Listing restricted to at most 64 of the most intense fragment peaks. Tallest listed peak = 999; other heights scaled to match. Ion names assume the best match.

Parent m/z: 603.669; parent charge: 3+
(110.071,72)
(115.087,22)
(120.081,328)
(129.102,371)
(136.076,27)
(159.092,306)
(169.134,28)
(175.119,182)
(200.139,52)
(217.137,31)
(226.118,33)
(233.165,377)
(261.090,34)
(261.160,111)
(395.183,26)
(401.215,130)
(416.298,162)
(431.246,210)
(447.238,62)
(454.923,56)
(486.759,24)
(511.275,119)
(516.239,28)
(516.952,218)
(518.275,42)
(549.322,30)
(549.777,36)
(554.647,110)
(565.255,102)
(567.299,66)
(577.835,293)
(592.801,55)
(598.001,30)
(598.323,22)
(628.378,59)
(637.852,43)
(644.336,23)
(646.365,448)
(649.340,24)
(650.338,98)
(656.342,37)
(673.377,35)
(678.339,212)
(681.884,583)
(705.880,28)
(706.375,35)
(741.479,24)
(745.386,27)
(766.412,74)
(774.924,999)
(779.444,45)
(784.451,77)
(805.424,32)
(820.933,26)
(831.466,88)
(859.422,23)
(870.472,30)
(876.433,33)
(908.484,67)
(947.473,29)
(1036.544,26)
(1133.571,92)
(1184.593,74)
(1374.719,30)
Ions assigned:
  110.071 immonium H
  120.081 immonium F
  159.092 immonium W
  175.119 y1
  200.139 y3-NH3++
  233.165 a2
  261.160 b2
  395.183 internal WAH
  416.298 y3
  447.238 b3
  454.923 y12+++
  516.952 y13+++
  518.275 b4
  549.322 y9++
  554.647 y14+++
  577.835 y10++
  628.378 y5
  637.852 y11-NH3++
  646.365 y11++
  673.377 y12-NH3++
  681.884 y12++
  745.386 b13-NH3++
  766.412 y13-NH3++
  774.924 y13++
  831.466 y14++
Rank 1: FLWAHGAERLPDLKR
Confidence in the match: almost certain, 99%
Runners-up: -
PTMs: none | Calculated monoisotopic mass: 1807.9846 Da | Bonds covered: 9 of 14 | Source protein: RNA helicase (Amuc_0808, B2UQA6) | Organism: Akkermansia muciniphila | Neutral mass: 1807.985 Da | Order not shown by the fragments: A7-L10, P11-D12, L13-K14

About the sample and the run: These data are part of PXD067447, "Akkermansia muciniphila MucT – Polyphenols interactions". Organism(s): Akkermansia muciniphila ATCC BAA-835. Recorded for this sample: strain: MucT (ATCC BAA-835); material: cells; medium: basal medium; treatment: vehicle control; time: 12 h. Proteins were digested with trypsin. Peptides were fragmented with HCD and the spectra were recorded on Orbitrap Exploris 480.